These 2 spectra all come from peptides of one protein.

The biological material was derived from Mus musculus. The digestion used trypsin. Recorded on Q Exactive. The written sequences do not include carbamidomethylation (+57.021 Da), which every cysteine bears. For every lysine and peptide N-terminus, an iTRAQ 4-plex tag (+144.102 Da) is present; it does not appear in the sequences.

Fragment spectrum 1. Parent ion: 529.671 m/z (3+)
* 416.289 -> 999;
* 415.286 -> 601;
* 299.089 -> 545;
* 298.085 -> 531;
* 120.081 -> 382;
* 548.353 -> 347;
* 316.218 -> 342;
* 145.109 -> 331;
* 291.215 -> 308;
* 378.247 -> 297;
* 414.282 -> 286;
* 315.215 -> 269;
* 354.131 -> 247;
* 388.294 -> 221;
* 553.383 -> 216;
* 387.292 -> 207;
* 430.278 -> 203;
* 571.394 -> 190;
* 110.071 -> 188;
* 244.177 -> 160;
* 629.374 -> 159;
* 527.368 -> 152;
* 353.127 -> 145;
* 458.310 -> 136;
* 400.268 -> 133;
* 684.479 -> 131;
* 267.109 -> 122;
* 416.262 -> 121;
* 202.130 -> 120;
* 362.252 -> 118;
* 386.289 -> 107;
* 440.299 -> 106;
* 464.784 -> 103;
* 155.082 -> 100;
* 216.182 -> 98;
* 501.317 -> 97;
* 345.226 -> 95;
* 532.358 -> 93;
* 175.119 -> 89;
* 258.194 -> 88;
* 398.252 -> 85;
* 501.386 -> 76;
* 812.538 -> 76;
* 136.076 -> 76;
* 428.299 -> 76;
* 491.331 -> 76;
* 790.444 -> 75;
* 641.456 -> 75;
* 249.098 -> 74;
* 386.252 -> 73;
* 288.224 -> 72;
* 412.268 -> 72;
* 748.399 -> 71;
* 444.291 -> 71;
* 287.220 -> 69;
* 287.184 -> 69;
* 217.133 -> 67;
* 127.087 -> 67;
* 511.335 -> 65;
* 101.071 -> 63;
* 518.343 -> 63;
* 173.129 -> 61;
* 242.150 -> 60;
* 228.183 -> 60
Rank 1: ILSLLQNLGISK (confidence 99%)
Marked peaks:
ion	m/z
y4	548.353
whole tag	145.109
y1	291.215
y2	378.247
b4-H2O	553.383
b4	571.394
b3	458.310
b5	684.479
b3-H2O	440.299
b1	258.194
b6	812.538
y3	491.331
imm(Q)	101.071

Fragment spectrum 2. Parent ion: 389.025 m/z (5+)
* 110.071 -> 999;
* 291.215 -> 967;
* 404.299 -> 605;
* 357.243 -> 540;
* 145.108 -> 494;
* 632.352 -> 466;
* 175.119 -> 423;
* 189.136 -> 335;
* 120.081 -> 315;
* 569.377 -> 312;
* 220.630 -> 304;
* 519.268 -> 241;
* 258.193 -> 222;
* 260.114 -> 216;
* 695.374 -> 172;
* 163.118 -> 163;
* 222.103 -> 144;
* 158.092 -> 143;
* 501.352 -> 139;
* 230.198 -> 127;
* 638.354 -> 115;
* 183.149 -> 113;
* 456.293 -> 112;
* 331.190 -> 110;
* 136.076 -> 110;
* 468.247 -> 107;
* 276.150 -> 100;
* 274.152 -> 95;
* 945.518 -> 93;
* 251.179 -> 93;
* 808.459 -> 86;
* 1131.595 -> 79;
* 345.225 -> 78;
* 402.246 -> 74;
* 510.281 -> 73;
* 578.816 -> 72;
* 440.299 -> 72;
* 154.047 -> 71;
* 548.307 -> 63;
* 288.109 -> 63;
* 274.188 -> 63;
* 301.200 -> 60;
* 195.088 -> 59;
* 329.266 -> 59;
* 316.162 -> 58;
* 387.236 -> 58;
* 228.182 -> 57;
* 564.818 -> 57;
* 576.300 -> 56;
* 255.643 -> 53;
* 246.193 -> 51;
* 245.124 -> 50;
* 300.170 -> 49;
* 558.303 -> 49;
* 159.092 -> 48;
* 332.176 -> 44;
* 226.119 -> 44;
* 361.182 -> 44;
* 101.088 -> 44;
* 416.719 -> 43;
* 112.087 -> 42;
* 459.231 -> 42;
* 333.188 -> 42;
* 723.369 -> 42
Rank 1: WHLGHRPQFHPLK (confidence 99%)
Marked peaks:
ion	m/z
imm(H)	110.071
y1	291.215
y2	404.299
whole tag	145.108
imm(F)	120.081
y3	501.352
b4	638.354
b1	331.190
b2	468.247
y3++	251.179
b8++	578.816
y1-NH3	274.188
imm(W)	159.092
imm(R-NH3)	112.087

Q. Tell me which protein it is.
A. N-acetylgalactosamine-6-sulfatase (Galns, Q571E4).

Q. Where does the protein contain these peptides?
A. WHLGHRPQFHPLK (138-150), ILSLLQNLGISK (266-277).

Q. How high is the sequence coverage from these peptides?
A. Out of 520 residues, 25; that is 5%.